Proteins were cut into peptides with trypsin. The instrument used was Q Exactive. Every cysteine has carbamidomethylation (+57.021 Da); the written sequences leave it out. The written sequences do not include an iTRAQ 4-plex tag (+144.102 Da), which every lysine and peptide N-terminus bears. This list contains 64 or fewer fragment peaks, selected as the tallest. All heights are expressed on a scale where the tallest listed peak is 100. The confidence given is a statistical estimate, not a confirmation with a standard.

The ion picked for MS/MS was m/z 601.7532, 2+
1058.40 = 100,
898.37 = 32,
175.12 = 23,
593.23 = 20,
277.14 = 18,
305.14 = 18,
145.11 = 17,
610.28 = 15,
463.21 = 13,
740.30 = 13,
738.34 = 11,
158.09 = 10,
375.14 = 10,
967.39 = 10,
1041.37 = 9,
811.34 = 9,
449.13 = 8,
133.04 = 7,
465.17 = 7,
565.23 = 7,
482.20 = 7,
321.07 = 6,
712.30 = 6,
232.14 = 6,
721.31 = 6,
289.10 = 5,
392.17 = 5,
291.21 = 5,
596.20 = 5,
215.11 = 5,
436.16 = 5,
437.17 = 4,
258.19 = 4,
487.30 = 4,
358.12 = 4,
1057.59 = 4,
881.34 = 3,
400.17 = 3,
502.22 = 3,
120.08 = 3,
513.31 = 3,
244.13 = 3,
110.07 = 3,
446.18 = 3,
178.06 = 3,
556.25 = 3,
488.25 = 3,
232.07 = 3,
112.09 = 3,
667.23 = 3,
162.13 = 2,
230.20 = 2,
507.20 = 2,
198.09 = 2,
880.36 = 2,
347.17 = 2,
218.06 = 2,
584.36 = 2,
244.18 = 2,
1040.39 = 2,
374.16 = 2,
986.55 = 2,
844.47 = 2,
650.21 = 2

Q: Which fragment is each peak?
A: 175.12 (y1 +R), 232.14 (y2 +G), 392.17 (y3 +C), 463.21 (y4 +A), 610.28 (y5 +F), 738.34 (y6 +Q), 898.37 (y7 +C), 305.14 (b1 +C), 465.17 (b2 +C), 593.23 (b3 +Q), 740.30 (b4 +F), 811.34 (b5 +A), 158.09 (y1-NH3), 215.11 (y2-NH3), 374.16 (y3-H2O), 375.14 (y3-NH3), 446.18 (y4-NH3), 721.31 (y6-NH3), 881.34 (y7-NH3), 277.14 (a1), 437.17 (a2), 565.23 (a3), 712.30 (a4), 218.06 (int(CG)), 232.07 (int(AC)), 289.10 (int(CQ)), 347.17 (int(QFA)), 436.16 (int(CQF)), 507.20 (int(CQFA)), 112.09 (imm. R-NH3), 120.08 (imm. F), 133.04 (imm. C(cam)), 145.11 (intact tag)

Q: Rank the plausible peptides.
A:
#1 CCQFACGR	0.99